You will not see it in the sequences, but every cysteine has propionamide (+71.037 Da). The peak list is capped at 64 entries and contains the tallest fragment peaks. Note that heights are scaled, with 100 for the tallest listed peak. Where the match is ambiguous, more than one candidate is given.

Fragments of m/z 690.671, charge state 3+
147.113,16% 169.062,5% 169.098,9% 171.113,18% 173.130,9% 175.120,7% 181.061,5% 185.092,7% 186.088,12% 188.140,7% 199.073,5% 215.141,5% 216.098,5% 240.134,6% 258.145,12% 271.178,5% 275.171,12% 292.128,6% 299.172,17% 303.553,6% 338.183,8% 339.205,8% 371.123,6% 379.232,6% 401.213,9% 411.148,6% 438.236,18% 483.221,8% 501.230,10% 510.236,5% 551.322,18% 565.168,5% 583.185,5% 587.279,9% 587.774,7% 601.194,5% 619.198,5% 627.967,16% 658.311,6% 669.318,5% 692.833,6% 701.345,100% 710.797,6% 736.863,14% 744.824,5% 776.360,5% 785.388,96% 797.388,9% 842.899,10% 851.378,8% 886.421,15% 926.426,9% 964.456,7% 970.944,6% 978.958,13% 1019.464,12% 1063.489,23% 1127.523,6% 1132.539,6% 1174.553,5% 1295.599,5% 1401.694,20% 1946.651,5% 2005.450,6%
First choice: LGQSDPAPLQHQ(+0.98)MDIYQK
Certainty: 99%
PTMs: deamidation on Q12
Chemical formula: C90H140N24O30S
Calculated monoisotopic mass: 2068.9888 Da
Share of listed intensity explained: 68%
Cleavages seen: 14 of 17
Source protein: Transketolase (TKT, Q6B855)
Species: Bos taurus
Neutral mass: 2068.991 Da
Annotation:
ion	m/z
y(1)+	147.113
y(2)+	275.171
y(3)+	438.236
y(4)+	551.322
y(6)+	797.388
y(7)+	926.426
y(8)+	1063.489
y(11)+	1401.694
y(11)++	701.345
y(12)++	736.863
y(13)++	785.388
y(14)++	842.899
y(15)++	886.421
y(17)++	978.958
b(2)+	171.113
b(3)+	299.172
b(5)+	501.230
b(7)+	669.318
y(2)-NH3+	258.145
y(11)-NH3++	692.833
b(5)-H2O+	483.221
a(3)+	271.178
internal-PA	169.098
internal-GQ	186.088
internal-QS	216.098
internal-YQ	292.128
internal-PLQ	339.205
internal-PAPL	379.232

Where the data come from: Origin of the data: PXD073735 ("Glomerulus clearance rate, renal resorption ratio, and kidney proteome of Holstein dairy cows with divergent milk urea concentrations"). The biological material was derived from Bos taurus. Sample conditions: strain: German Holstein; material: kidney cortex and medulla; medium: total mixed ration, 15% crude protein. Peptides were generated by digestion with trypsin. The experiment used Q Exactive HF as its mass spectrometer.